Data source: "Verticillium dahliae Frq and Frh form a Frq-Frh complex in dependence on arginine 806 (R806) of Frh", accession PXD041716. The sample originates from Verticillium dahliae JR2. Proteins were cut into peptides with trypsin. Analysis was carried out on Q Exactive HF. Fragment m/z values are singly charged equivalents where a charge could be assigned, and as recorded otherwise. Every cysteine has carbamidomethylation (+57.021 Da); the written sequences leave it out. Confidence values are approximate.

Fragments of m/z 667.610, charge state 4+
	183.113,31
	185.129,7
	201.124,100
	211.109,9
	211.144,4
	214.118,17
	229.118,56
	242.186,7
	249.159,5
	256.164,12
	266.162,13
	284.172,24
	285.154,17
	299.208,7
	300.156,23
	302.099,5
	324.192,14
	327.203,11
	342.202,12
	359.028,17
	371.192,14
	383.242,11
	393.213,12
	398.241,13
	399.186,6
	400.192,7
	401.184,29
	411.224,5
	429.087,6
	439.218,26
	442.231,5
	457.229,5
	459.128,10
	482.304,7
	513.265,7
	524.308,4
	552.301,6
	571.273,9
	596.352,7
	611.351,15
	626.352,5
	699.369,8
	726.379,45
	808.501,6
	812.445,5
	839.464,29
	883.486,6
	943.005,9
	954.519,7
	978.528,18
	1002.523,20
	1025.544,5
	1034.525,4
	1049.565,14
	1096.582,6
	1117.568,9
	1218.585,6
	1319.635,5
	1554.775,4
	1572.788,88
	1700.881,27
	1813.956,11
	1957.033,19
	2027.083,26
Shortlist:
- EVLDIAAAAIKPGVTTDYIDEVVHK: high, 99%
Monoisotopic mass: 2666.4167 Da
Matched intensity: 74%
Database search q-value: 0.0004
Protein: Methionine aminopeptidase (BJF96_g1149, A0A2J8E7B5)
Protein's organism: Verticillium dahliae
Residues the ladder does not order: E1-V2, P12-V14, T16-D17, H24-K25
Peak labels:
	183.113,31 (unknown)
	185.129,7 (IA internal)
	201.124,100 (a2)
	211.109,9 (b2-H2O)
	211.144,4 (unknown)
	214.118,17 (AAA internal)
	229.118,56 (b2)
	242.186,7 (IK internal)
	249.159,5 (unknown)
	256.164,12 (IAA internal)
	266.162,13 (y2-H2O)
	284.172,24 (y2)
	285.154,17 (AAAA internal)
	299.208,7 (unknown)
	300.156,23 (DIA internal)
	302.099,5 (unknown)
	324.192,14 (b3-H2O)
	327.203,11 (IAAA internal)
	342.202,12 (b3)
	359.028,17 (unknown)
	371.192,14 (DIAA internal)
	383.242,11 (y3)
	393.213,12 (unknown)
	398.241,13 (unknown)
	399.186,6 (unknown)
	400.192,7 (unknown)
	401.184,29 (unknown)
	411.224,5 (y7-H2O++)
	429.087,6 (unknown)
	439.218,26 (b4-H2O)
	442.231,5 (unknown)
	457.229,5 (b4)
	459.128,10 (unknown)
	482.304,7 (y4)
	513.265,7 (unknown)
	524.308,4 (unknown)
	552.301,6 (b5-H2O)
	571.273,9 (PGVTTD internal)
	596.352,7 (unknown)
	611.351,15 (y5)
	626.352,5 (unknown)
	699.369,8 (unknown)
	726.379,45 (y6)
	808.501,6 (unknown)
	812.445,5 (unknown)
	839.464,29 (y7)
	883.486,6 (unknown)
	943.005,9 (y17++)
	954.519,7 (unknown)
	978.528,18 (y18++)
	1002.523,20 (y8)
	1025.544,5 (unknown)
	1034.525,4 (unknown)
	1049.565,14 (y20++)
	1096.582,6 (unknown)
	1117.568,9 (unknown)
	1218.585,6 (y10)
	1319.635,5 (y11)
	1554.775,4 (y14-H2O)
	1572.788,88 (y14)
	1700.881,27 (y15)
	1813.956,11 (y16)
	1957.033,19 (unknown)
	2027.083,26 (y19)